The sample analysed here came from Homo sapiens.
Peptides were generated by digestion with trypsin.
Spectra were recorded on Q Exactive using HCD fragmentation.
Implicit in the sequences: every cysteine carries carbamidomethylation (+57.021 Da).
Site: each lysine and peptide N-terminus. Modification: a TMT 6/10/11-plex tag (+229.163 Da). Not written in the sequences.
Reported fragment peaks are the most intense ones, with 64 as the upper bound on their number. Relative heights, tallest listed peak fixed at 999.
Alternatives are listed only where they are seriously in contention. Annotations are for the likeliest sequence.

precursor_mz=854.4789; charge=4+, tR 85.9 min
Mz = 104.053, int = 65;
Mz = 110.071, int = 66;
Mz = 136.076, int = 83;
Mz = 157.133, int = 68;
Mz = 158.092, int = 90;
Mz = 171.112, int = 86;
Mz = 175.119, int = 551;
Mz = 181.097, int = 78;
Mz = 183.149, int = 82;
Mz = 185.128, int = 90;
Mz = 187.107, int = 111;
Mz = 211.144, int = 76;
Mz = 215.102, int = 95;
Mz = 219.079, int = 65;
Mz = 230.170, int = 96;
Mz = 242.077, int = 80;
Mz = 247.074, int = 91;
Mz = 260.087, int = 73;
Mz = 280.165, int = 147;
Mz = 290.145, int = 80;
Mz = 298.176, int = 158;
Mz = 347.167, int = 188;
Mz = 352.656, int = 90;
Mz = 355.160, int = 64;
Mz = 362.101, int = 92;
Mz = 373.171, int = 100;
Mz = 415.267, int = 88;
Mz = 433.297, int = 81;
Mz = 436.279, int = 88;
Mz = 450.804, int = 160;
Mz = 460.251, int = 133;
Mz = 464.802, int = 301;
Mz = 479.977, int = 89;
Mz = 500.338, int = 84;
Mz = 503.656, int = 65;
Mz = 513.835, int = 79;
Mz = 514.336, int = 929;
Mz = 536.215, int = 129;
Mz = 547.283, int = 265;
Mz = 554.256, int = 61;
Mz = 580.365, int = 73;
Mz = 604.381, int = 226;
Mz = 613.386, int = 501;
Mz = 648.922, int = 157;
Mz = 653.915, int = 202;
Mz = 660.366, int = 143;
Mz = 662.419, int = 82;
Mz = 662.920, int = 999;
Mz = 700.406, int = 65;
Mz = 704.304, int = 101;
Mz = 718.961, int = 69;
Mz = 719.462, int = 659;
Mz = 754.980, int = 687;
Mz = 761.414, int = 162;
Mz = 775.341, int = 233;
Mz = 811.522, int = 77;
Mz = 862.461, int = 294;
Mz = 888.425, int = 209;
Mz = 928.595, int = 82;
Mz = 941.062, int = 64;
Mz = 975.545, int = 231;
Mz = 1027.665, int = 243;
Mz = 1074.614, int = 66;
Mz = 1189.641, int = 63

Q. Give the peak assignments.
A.
m/z 662.920: b8^2
m/z 514.336: b5^2
m/z 754.980: b10^2
m/z 719.462: b9^2
m/z 175.119: y1
m/z 613.386: b7^2
m/z 464.802: b4^2
m/z 862.461: y8
m/z 547.283: y5
m/z 1027.665: b5
m/z 975.545: y9
m/z 604.381: b7-H2O^2
m/z 888.425: y17-H2O^2
m/z 653.915: b8-H2O^2
m/z 347.167: y3
m/z 761.414: y7
m/z 298.176: int. VPT
m/z 280.165: int. VPT-H2O
m/z 660.366: y6
m/z 460.251: y4
m/z 187.107: int. DV-CO
m/z 373.171: int. LGSD
m/z 230.170: intact tag
m/z 215.102: int. DV
m/z 362.101: int. DMD
m/z 247.074: int. DM
m/z 158.092: y1-NH3
m/z 185.128: int. LA
m/z 415.267: b3^2
m/z 171.112: int. LG
m/z 928.595: b4
m/z 290.145: y2
m/z 242.077: int. GSD-H2O
m/z 811.522: b11^2
m/z 260.087: int. GSD
m/z 157.133: int. LA-CO
m/z 1074.614: y10
m/z 219.079: int. DM-CO
m/z 104.053: Imm-M
m/z 941.062: b14^2
m/z 1189.641: y11

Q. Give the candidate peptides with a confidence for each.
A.
- KQNVVPTVLALGSDVDMDVLTTLSLGDR, 0.99

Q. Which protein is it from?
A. Collagen alpha-2(VI) chain (COL6A2, P12110), residues 966 to 993.

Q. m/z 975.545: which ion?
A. Peak at m/z 975.545, assigned y9: the last 9 residues (LTTLSLGDR), charge 1+.